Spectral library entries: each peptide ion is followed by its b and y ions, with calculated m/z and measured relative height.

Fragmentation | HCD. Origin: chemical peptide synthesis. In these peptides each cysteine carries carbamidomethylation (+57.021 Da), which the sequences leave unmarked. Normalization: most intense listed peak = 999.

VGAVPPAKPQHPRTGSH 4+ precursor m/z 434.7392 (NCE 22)
156.077 19 y1+
157.097 59 b2+
228.134 117 b3+
327.203 17 b4+
327.670 6 y6++
339.506 6 y9+++
396.199 4 y7++
438.234 47 y12+++
470.585 999 y13+++
503.608 45 y14+++
508.755 39 y9++
527.287 18 y15+++
527.627 14 b16+++
546.294 309 y16+++
572.802 8 y10++
608.321 11 y11++
654.332 19 y6+
656.847 133 y12++
705.373 363 y13++
754.908 5 y14++
791.391 4 y7+
1016.502 10 y9+

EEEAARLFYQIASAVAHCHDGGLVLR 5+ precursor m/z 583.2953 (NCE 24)
175.119 35 y1+
259.092 124 b2+
288.203 45 y2+
387.271 61 y3+
388.135 18 b3+
412.208 27 y11+++
433.746 16 y8++
445.231 50 y12+++
468.910 93 y13+++
473.735 14 b8++
497.921 301 y14+++
513.761 72 y9++
521.600 999 y15+++
555.267 77 b9++
559.295 821 y16+++
582.291 225 y10++
601.981 344 y17+++
617.809 330 y11++
619.296 145 b10++
656.335 473 y18+++
667.343 302 y12++
675.838 47 b11++
702.862 227 y13++
705.358 66 y19+++
729.425 45 y7+
743.053 26 y20+++
746.378 953 y14++
781.896 839 y15++
799.394 24 b7+
838.438 351 y16++
866.484 27 y8+
902.468 44 y17++
1092.518 69 b19++
1237.585 24 b10+

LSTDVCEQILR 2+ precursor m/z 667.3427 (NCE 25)
175.119 251 y1+
201.123 321 b2+
288.203 269 y2+
302.171 18 b3+
401.287 169 y3+
409.713 52 y6++
417.198 259 b4+
459.247 144 y7++
516.266 157 b5+
516.761 33 y8++
529.346 199 y4+
567.285 422 y9++
610.801 134 y10++
658.388 284 y5+
676.297 26 b6+
805.340 14 b7+
818.419 999 y6+
917.487 295 y7+
933.398 27 b8+
1032.514 294 y8+
1046.482 30 b9+
1133.562 278 y9+
1159.566 15 b10+
1220.594 148 y10+

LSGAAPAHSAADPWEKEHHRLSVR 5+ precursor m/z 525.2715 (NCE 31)
175.119 49 y1+
201.123 90 b2+
258.145 17 b3+
315.706 10 y5++
329.182 6 b4+
384.235 20 y6++
387.892 7 y9+++
400.219 5 b5+
430.906 7 y10+++
452.765 55 y7++
474.303 12 y4+
492.932 47 y11+++
497.272 7 b6+
517.286 57 y8++
525.283 999 y12+++
563.625 9 y13+++
581.334 145 y9++
610.983 13 y15+++
639.994 45 y16+++
645.855 261 y10++
666.820 9 b14++
685.680 78 y17+++
709.359 36 y18+++
738.895 158 y11++
741.710 115 y19+++
765.389 51 y20+++
787.421 188 y12++
789.068 22 y21+++
808.076 20 y22+++
844.934 17 y13++
880.453 19 y14++
915.972 19 y15++
959.488 66 y16++
1028.017 7 y17++

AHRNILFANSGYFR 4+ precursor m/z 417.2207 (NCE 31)
161.597 18 y2++
175.119 277 y1+
209.103 55 b2+
240.127 43 b4++
243.129 79 y3++
271.640 5 y4++
296.669 289 b5++
315.156 19 y5++
322.187 999 y2+
353.211 536 b6++
365.204 24 b3+
426.746 697 b7++
462.264 411 b8++
479.247 71 b4+
485.251 644 y3+
519.286 82 b9++
542.272 432 y4+
562.802 7 b10++
592.331 170 b5+
629.304 163 y5+
705.415 326 b6+
743.347 14 y6+
852.484 97 b7+
923.521 70 b8+

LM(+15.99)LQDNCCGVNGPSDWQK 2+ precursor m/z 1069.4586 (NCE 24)
147.113 189 y1+
261.127 639 b2+
275.171 243 y2+
374.211 398 b3+
461.251 288 y3+
502.269 314 b4+
576.278 207 y4+
617.296 149 b5+
731.339 129 b6+
760.362 319 y6+
817.384 999 y7+
931.427 887 y8+
939.399 144 y16++
1030.495 208 y9+
1087.517 281 y10+
1207.490 243 b10+
1247.547 175 y11+
1321.533 128 b11+
1407.578 125 y12+
1521.621 165 y13+
1636.648 159 y14+

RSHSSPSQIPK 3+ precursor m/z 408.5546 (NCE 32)
147.113 717 y1+
191.103 304 b3++
234.619 355 b4++
244.166 999 y2+
335.200 221 y6++
370.178 196 b7++
381.199 482 b3+
434.207 152 b8++
555.263 211 b5+
572.340 112 y5+
669.393 220 y6+
756.425 133 y7+
867.407 204 b8+

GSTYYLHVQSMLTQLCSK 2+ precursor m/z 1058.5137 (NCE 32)
147.113 165 y1+
234.145 424 y2+
246.108 40 b3+
394.175 999 y3+
409.172 185 b4+
507.260 572 y4+
534.265 35 y9++
572.235 223 b5+
634.292 34 b11++
635.318 269 y5+
685.319 99 b6+
690.834 33 b12++
716.358 546 y12++
736.366 639 y6+
772.900 163 y13++
805.388 59 b14++
822.378 750 b7+
849.450 264 y7+
854.431 218 y14++
921.446 670 b8+
935.963 59 y15++
980.490 195 y8+
1049.505 504 b9+
1067.522 406 y9+
1136.537 146 b10+
1195.581 727 y10+
1267.578 153 b11+
1294.649 645 y11+
1380.662 174 b12+
1431.708 506 y12+
1481.709 55 b13+
1544.792 167 y13+
1609.768 46 b14+

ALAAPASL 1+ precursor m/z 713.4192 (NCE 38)
132.102 47 y1+
185.128 864 b2+
219.134 351 y2+
256.166 999 b3+
290.171 106 y3+
327.203 53 b4+
387.224 591 y4+
424.255 34 b5+
458.261 55 y5+
495.293 5 b6+
582.325 2 b7+